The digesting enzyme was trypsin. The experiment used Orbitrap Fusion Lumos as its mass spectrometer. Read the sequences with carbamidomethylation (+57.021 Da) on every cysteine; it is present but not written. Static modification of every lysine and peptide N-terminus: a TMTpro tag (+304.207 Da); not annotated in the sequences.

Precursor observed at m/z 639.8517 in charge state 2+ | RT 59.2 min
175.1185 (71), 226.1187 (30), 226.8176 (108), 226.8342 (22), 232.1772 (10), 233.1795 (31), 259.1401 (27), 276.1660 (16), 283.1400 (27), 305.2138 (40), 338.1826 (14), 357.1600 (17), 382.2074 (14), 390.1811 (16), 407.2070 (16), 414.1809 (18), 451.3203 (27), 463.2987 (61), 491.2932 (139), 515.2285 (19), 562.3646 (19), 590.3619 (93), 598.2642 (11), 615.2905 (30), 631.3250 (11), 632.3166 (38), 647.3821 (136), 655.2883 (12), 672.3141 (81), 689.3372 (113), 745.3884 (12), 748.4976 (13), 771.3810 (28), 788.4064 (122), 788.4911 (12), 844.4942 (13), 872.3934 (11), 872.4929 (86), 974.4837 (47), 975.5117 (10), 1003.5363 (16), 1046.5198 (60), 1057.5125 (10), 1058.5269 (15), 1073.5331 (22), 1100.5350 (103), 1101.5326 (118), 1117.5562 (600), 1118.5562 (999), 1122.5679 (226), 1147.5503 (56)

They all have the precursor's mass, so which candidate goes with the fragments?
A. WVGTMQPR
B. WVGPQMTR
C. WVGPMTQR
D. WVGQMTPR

WVGPQMTR (B).

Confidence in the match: almost certain, 99%
Annotation:
491.2932 b1
647.3821 b3
788.4064 y7
689.3372 y6
590.3619 b2
872.4929 b5
672.3141 y6-NH3
175.1185 y1
463.2987 a1
305.2138 whole tag
632.3166 y5
615.2905 y5-NH3
771.3810 y7-NH3
259.1401 y2-NH3
283.1400 internal GPQ
562.3646 a2
414.1809 internal GPQM
357.1600 internal PQM
390.1811 y3-NH3
1003.5363 b6
276.1660 y2
407.2070 y3
382.2074 internal VGPQ
844.4942 a5